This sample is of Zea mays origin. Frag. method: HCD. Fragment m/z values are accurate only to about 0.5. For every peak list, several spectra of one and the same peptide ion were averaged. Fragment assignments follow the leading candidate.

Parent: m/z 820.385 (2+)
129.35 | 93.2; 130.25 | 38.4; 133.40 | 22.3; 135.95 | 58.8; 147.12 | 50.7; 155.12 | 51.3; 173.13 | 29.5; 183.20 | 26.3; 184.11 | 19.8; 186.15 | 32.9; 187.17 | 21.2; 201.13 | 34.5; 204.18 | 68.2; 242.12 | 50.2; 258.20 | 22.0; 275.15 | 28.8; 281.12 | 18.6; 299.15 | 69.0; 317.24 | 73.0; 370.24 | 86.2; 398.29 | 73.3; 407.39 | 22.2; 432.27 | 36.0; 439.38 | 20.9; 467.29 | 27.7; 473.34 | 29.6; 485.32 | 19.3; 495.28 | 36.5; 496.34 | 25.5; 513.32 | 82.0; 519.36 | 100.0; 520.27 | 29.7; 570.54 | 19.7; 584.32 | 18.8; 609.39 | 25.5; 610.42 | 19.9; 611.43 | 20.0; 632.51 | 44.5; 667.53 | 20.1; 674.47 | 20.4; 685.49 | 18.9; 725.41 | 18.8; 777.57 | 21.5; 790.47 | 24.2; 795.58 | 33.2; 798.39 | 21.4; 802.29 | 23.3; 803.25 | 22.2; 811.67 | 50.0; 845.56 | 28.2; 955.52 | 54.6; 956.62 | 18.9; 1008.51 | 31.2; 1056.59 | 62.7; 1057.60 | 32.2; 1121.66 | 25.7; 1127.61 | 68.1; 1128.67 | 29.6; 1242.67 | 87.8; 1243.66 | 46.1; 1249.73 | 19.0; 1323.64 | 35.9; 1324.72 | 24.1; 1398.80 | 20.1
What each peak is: 519.36: y5, 1242.67: y11, 370.24: a5, 513.32: b6, 398.29: b5, 317.24: y3, 299.15: b4, 204.18: y2, 1127.61: y10, 1056.59: y9, 135.95: immonium Y, 955.52: y8, 155.12: b2, 147.12: y1, 242.12: b3, 811.67: precursor-H2O++, 1243.66: y11 isotope, 632.51: y6, 495.28: b6-H2O, 432.27: y4, 1323.64: b13, 795.58: y7, 186.15: y2-H2O, 1057.60: y9 isotope, 1008.51: b10, 520.27: y5 isotope, 1128.67: y10 isotope, 1121.66: b11, 777.57: y7-H2O, 1398.80: y13, 485.32: a6, 956.62: y8 isotope, 685.49: b8, 584.32: b7, 281.12: b4-H2O
Match: PGSGVDATC(+57.02)YISDLGK
ID confidence: 99%
Close rivals: -
Mods: carbamidomethylation on C9
Elemental formula: C69H110N18O26S
Monoisotopic mass: 1638.7559 Da
Residues the ladder does not order: P1-G2